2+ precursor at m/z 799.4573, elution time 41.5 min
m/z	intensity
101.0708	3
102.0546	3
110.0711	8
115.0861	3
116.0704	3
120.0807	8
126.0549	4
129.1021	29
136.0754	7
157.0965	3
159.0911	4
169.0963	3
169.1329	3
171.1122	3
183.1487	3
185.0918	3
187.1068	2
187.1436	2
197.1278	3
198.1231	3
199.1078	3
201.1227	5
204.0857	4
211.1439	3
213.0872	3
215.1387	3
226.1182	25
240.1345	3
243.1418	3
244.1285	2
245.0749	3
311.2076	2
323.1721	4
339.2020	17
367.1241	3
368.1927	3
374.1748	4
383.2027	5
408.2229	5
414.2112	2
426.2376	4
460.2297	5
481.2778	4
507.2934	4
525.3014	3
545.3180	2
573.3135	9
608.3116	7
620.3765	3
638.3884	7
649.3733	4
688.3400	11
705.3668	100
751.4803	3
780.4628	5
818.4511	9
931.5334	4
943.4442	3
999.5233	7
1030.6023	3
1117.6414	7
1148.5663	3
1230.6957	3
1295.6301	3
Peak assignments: 383.2027 = y(3) +HLN | 608.3116 = y(5) +PQ | 705.3668 = y(6) +P | 818.4511 = y(7) +I | 931.5334 = y(8) +L | 1030.6023 = y(9) +V | 1117.6414 = y(10) +S | 240.1345 = b(3) +AAP | 368.1927 = b(4) +Q | 481.2778 = b(5) +L | 780.4628 = b(8) +SVL | 688.3400 = y(6)-17 | 507.2934 = y(9)-17^2+ | 649.3733 = b(7)-18 | 115.0861 = a(2) | 169.0963 = AP internal | 183.1487 = IP-28 internal | 187.1068 = SV internal | 198.1231 = PQ-28 internal | 201.1227 = LS internal | 211.1439 = IP internal | 226.1182 = PQ internal | 323.1721 = PPQ internal | 339.2020 = PQL internal | 426.2376 = PQLS internal | 460.2297 = PPQH internal | 525.3014 = PQLSV internal | 573.3135 = PPQHL internal | 638.3884 = PQLSVL internal | 101.0708 = imm Q | 110.0711 = imm H
Peptide candidates: {"AAPQLSVLIPPQHLN": "99%"}
Mods: none; Chemical formula: C73H120N20O20; Intensity explained: 66%; Bond coverage: 9 of 14; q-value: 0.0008; From protein: E3 SUMO-protein ligase RanBP2-like (LOC103510510, A0A3Q0IVQ6); Residues: 153-167; Neutral mass: 1596.900 Da; Stretches of unproven order: A1-P3, P11-Q12, H13-N15

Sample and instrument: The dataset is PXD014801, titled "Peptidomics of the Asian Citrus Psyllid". Species: Diaphorina citri. The peptides were analyzed without enzymatic digestion. The mass spectrometer was Orbitrap Fusion Lumos.